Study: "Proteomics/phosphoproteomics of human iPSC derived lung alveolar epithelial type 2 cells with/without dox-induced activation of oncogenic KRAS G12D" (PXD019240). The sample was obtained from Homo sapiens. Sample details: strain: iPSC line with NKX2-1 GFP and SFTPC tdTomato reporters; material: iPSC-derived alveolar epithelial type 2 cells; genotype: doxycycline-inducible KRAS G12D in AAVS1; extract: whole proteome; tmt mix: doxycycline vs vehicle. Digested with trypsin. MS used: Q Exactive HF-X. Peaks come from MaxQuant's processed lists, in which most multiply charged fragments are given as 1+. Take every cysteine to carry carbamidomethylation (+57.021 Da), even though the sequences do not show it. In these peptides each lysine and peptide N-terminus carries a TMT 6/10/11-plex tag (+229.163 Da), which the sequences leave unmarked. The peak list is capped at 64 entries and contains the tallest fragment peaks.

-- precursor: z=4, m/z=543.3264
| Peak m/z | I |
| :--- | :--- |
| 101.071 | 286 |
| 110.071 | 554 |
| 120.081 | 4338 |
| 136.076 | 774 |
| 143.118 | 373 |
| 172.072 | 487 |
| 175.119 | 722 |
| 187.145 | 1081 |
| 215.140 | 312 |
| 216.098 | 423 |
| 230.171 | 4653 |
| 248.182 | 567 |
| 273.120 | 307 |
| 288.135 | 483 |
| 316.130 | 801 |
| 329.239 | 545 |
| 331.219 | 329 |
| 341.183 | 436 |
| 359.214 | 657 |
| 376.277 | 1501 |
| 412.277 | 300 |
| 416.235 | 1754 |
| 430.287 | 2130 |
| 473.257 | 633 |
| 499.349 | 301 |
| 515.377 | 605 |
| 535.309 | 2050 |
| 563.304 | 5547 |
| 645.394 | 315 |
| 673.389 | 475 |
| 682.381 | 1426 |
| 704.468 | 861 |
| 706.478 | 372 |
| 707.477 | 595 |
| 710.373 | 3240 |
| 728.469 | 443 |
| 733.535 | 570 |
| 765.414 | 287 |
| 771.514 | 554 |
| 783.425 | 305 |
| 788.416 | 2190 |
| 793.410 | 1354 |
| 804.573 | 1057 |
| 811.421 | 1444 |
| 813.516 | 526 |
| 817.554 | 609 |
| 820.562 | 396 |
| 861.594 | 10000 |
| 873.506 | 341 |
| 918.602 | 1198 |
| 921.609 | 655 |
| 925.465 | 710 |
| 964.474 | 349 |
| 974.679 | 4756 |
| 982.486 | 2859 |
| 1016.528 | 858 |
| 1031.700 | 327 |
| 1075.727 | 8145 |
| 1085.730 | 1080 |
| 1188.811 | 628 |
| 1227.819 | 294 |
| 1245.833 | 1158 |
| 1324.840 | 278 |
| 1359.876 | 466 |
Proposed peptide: EGFFTNGLTLGAKK, probability 0.99
Mods: only the fixed ones
Mass error: -0.1 ppm
Matched intensity: 74%
Bonds covered: 13 of 13
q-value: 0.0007
Protein: Profilin-2 (PFN2, P35080)
Protein positions: 57-70
Taxon: Homo sapiens
Residues whose order the peaks leave open: none
Assigned peaks: 120.081 (imm F), 172.072 (int. NG), 187.145 (int. LT-28), 215.140 (int. LT), 216.098 (int. TN), 230.171 (whole tag), 273.120 (int. TNG), 331.219 (a1), 359.214 (b1), 376.277 (y1), 416.235 (b2), 535.309 (a3), 563.304 (b3), 682.381 (a4), 710.373 (b4), 733.535 (y2), 783.425 (a5), 793.410 (b5-18), 804.573 (y3), 811.421 (b5), 861.594 (y4), 925.465 (b6), 964.474 (b7-18), 974.679 (y5), 982.486 (b7), 1075.727 (y6), 1188.811 (y7), 1227.819 (y8-18), 1245.833 (y8), 1359.876 (y9)